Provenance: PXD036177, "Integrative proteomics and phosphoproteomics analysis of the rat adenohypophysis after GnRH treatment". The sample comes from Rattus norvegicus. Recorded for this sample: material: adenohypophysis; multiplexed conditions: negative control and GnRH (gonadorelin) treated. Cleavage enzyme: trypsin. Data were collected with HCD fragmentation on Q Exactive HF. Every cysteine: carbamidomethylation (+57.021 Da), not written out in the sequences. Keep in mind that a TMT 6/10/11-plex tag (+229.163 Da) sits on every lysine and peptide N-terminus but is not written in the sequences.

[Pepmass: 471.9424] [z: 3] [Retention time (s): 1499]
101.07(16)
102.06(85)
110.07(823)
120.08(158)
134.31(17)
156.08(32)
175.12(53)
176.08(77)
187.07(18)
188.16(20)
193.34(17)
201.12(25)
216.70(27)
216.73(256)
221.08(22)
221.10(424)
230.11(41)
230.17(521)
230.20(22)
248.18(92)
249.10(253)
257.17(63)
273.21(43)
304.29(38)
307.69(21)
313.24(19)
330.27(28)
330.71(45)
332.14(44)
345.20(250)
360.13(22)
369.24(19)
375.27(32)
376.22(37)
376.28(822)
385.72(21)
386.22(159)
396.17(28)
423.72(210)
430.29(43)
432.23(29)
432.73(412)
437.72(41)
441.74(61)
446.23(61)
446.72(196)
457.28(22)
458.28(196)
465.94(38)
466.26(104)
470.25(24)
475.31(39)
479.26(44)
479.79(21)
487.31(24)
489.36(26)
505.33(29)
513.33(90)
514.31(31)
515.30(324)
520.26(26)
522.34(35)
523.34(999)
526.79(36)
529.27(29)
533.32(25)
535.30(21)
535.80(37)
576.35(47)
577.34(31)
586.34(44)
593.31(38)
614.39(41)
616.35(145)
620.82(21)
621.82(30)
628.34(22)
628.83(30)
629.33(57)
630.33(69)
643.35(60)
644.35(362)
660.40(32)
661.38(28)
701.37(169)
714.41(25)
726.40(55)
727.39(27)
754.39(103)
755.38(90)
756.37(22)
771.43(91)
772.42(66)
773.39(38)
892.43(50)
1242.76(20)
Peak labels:
  376.28 y1
  513.33 y2
  257.17 y2++
  614.39 y3
  307.69 y3++
  345.20 b1
  458.28 b2
  586.34 b3
  701.37 b4
  430.29 a2
  465.94 precursor-H2O+++
  101.07 Q immonium
  110.07 H immonium
  230.17 cleaved tag
Leading candidate: DLQDVTHK - firm
PTMs: only the fixed ones; Formula: C56[13C]8H106N14[15N]2O19; Monoisotopic mass: 1412.8029 Da; Explained intensity: 32%; Taxon: Rattus norvegicus; Measured neutral mass: 1412.805 Da